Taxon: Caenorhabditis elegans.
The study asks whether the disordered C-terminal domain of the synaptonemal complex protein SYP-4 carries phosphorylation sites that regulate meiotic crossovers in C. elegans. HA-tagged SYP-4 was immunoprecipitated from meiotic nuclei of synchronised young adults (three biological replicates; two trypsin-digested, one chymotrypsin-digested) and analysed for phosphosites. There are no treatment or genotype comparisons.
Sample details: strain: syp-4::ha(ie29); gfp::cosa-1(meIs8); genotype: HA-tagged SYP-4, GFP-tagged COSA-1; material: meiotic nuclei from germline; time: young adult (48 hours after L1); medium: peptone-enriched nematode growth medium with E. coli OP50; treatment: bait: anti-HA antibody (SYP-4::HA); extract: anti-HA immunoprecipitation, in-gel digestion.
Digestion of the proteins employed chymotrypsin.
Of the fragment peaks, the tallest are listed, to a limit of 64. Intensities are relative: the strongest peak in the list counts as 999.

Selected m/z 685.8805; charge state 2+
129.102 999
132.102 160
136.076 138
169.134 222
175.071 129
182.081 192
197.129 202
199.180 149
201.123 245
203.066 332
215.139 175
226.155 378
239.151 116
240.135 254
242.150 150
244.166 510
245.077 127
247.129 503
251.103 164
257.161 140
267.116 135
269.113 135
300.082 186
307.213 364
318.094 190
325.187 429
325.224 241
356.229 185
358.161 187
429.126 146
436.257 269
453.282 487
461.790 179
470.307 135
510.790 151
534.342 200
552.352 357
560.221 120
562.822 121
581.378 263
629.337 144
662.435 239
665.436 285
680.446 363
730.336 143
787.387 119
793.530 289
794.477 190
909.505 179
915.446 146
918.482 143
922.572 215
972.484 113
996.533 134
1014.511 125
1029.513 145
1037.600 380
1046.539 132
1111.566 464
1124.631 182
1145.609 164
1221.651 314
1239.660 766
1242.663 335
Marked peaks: 132.102 = y1; 169.134 = int(PV-CO); 175.071 = int(DS-CO); 197.129 = int(PV); 203.066 = int(DS); 226.155 = b2; 245.077 = int(ED); 247.129 = y2; 257.161 = int(QK); 300.082 = int(DSD-H2O); 307.213 = b3-H2O; 318.094 = int(DSD); 325.187 = int(PVQ); 325.224 = b3; 356.229 = int(VQK); 358.161 = int(LED); 436.257 = b4-NH3; 453.282 = b4; 461.790 = b8²⁺; 510.790 = b9-NH3²⁺; 552.352 = int(PVQKV); 560.221 = y5-H2O; 562.822 = b10²⁺; 581.378 = b5; 662.435 = b6-H2O; 665.436 = int(PVQKVL); 680.446 = b6; 793.530 = b7; 918.482 = y8; 922.572 = b8; 1029.513 = y9-NH3; 1037.600 = b9; 1046.539 = y9; 1124.631 = b10; 1145.609 = y10; 1221.651 = b11-H2O; 1239.660 = b11; 1242.663 = y11
Call: KPVQKVLEDSDL
Chance of being right: 0.99
Modifications: none | Formula: C60H103N15O21 | Precursor error: +0.8 ppm | Protein: Heat shock 70 kDa protein C (hsp-3, P27420) | Location: 345-356 | Species: Caenorhabditis elegans